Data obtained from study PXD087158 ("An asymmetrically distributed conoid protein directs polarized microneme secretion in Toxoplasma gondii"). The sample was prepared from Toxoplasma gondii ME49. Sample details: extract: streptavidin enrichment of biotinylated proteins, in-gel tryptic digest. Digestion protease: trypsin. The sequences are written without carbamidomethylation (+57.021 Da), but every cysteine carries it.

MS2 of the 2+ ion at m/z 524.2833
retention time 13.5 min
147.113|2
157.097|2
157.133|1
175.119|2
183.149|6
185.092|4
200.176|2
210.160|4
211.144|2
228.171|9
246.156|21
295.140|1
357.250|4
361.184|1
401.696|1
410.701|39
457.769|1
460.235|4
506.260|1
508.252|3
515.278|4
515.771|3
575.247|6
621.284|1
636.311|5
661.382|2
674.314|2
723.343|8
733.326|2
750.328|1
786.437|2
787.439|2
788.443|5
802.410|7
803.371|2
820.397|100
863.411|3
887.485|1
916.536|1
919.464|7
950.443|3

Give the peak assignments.
175.119 [y1 +R], 246.156 [y2 +A], 361.184 [y3 +D], 508.252 [y4 +F], 636.311 [y5 +Q], 723.343 [y6 +S], 820.397 [y7 +P], 410.701 [y7²⁺], 919.464 [y8 +V], 460.235 [y8²⁺], 228.171 [b2 +KV], 802.410 [b7], 803.371 [y7-NH3], 401.696 [y7-H2O²⁺], 210.160 [b2-H2O], 211.144 [b2-NH3], 200.176 [a2], 515.278 [parent-H2O²⁺], 515.771 [parent-NH3²⁺], 157.097 [internal-PS-CO], 185.092 [internal-PS], 575.247 [internal-PSQFD]

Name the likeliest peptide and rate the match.
KVPSQFDAR (secure, 99%)

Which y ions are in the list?
y1, y2, y3, y4, y5, y6, y7 and y8.

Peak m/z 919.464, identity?
mz=919.464; ion=y8; description=the last 8 residues (VPSQFDAR), charge 1+

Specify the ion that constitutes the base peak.
m/z 820.397, ion y7, the last 7 residues (PSQFDAR), charge 1+.

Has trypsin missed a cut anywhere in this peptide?
1, C-terminal to K1.